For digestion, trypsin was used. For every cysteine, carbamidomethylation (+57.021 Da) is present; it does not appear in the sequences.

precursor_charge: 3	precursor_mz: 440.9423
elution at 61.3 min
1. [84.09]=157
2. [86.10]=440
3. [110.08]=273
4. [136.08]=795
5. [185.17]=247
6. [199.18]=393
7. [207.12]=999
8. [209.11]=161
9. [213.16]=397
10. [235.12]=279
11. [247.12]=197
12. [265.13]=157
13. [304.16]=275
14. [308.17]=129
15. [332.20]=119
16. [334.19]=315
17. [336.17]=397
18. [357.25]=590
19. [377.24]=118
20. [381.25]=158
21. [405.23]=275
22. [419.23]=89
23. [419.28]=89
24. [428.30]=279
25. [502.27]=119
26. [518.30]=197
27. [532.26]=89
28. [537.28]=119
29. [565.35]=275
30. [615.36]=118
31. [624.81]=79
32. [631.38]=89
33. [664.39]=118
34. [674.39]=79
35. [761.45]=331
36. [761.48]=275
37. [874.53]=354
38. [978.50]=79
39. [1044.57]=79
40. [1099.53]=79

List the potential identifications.
- AYVLLPVHAPLK [0.99]

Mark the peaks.
207.12 = a2; 235.12 = b2; 308.17 = internal-VHA; 334.19 = b3; 357.25 = y3; 381.25 = y7^2; 405.23 = internal-PVHA; 428.30 = y4; 565.35 = y5; 664.39 = y6; 761.48 = y7; 874.53 = y8